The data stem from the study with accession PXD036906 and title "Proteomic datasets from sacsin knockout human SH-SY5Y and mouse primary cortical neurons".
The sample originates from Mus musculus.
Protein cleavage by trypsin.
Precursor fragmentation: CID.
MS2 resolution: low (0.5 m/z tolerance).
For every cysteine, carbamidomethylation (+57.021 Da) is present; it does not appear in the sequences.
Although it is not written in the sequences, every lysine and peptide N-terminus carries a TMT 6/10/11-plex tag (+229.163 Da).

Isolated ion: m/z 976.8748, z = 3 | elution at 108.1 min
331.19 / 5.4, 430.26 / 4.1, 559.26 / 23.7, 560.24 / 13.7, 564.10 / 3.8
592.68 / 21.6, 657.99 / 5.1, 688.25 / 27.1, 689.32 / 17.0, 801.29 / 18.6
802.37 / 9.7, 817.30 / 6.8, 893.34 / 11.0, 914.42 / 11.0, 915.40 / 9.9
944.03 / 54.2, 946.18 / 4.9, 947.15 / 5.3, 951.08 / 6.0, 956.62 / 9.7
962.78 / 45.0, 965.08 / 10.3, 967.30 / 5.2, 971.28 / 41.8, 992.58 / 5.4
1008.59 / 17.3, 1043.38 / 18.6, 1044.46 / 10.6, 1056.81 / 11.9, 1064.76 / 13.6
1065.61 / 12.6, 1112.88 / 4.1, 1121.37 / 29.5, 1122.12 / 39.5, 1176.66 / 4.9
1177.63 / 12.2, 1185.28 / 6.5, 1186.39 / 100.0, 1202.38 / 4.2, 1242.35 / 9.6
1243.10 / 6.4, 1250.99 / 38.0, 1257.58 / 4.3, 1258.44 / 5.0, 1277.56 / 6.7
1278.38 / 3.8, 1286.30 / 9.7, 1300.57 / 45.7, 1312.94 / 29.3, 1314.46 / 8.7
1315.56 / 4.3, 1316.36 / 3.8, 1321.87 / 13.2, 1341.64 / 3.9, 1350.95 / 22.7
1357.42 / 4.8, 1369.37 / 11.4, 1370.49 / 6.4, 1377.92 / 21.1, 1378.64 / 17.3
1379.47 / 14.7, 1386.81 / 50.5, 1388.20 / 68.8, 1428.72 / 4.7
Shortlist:
- TVEELLETGLIQVATREEELSAIR	high
Elemental formula: C124[13C]4H219N32[15N]O44
Calculated monoisotopic mass: 2927.6018 Da
Precursor mass error: +0.3 ppm
Intensity explained: 22%
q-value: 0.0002
Source protein: Kinectin (Ktn1, Q61595)
Observed mass: 2927.603 Da
Fragment assignments: 817.30 [y7], 893.34 [y16++], 1064.76 [y19++ +LET], 331.19 [b1 +T], 430.26 [b2 +V], 801.29 [b5 +EEL], 914.42 [b6 +L], 1043.38 [b7 +E], 1056.81 [b17++], 1242.35 [b20++ +EEL], 1377.92 [b23++ +SAI], 1257.58 [y11-NH3], 559.26 [y5 or b3], 688.25 [y6 or b4], 1121.37 [y20++ or b18++], 802.37 [b5 iso1], 1044.46 [b7 iso1]